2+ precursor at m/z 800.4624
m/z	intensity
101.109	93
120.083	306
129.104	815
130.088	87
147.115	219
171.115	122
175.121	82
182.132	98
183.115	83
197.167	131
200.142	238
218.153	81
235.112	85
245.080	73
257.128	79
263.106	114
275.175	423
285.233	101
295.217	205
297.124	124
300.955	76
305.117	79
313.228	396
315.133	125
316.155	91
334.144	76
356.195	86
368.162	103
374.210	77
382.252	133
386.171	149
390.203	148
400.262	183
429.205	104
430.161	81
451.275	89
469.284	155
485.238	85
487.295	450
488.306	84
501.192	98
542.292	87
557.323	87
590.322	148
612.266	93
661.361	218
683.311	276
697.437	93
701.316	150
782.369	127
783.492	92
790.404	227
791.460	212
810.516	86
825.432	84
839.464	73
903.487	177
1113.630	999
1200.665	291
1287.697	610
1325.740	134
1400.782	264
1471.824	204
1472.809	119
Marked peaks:
- 101.109: a1
- 129.104: y1-H2O
- 130.088: y1-NH3
- 147.115: y1
- 182.132: b2-H2O
- 183.115: b2-NH3
- 200.142: b2
- 218.153: y2
- 275.175: y3
- 285.233: a3
- 295.217: b3-H2O
- 313.228: b3
- 316.155: SID internal
- 382.252: b4-H2O
- 390.203: y4
- 400.262: b4
- 469.284: b5-H2O
- 487.295: b5
- 557.323: y11²⁺
- 590.322: y6
- 661.361: y7
- 697.437: b7
- 790.404: y8
- 791.460: p-H2O²⁺
- 810.516: b8
- 903.487: y9
- 1113.630: y11
- 1200.665: y12
- 1287.697: y13
- 1325.740: b13
- 1400.782: y14
- 1471.824: y15
Candidate sequences:
1) KAISSPLLEASIDGAK, confident, 99%
PTMs: none
Formula: C70H122N18O24
Calculated monoisotopic mass: 1598.8879 Da
Precursor mass error: +13.9 ppm
Cleavages seen: 13 of 15
Source protein: Cell division protein FtsZ (ftsZ, A0A1D2K4K9)
Protein positions: 243-258
Taxon: Brochothrix thermosphacta
Residues the ladder does not order: P6-L7, S11-I12

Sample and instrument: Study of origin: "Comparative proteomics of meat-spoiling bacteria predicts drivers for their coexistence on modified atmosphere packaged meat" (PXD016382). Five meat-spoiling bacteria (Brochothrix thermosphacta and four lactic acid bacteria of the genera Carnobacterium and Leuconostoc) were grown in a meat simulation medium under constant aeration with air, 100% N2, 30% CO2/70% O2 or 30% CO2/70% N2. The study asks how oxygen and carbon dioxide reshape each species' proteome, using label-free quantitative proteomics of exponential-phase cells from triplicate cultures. Recorded for this sample: material: bacterial cells; medium: meat simulation medium; time: exponential growth phase. Protein cleavage by trypsin. These are HCD spectra acquired on Q Exactive HF-X.